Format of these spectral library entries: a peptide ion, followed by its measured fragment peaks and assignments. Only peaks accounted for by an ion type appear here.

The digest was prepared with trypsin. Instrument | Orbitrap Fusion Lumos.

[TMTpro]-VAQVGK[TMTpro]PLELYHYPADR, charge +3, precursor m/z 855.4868
175.118	62	y1
305.213	27	tag ion
376.287	24	a1
404.282	65	b1
441.209	15	y4-NH3
458.234	83	y4
475.319	26	b2
596.388	94	b6++
603.377	40	b3
621.297	39	y5
702.445	29	b4
758.356	33	y6
765.978	20	b9++
822.517	28	b10++
849.815	19	prec-NH3+++
904.057	20	b11++
921.416	30	y7
932.004	18	y13++
972.581	14	b12++
973.084	19	b12++ 13C
1034.503	29	y8
1081.090	23	y16++
1081.587	37	y16++ 13C
1163.548	16	y9
1195.663	15	b16++
1196.161	28	b16++ 13C
1373.680	100	y11
Certainty: 0.99

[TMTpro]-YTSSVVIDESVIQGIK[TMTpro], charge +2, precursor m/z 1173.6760
305.214	17	tag ion
451.320	100	y1
468.277	62	b1
564.403	25	y2
569.326	14	b2
621.426	81	y3
656.358	20	b3
732.458	20	y4-NH3
743.388	48	b4
749.483	46	y4
814.462	16	a5
824.445	24	b5-H2O
842.459	52	b5
862.565	36	y5
941.526	79	b6
1048.673	15	y7
1054.608	33	b7
1055.614	34	b7 13C
1165.163	19	prec-NH3++
1169.640	31	b8
1177.710	19	y8
1292.742	22	y9
1298.685	20	b9
1597.851	15	b12
1598.867	18	b12 13C
Certainty: 0.99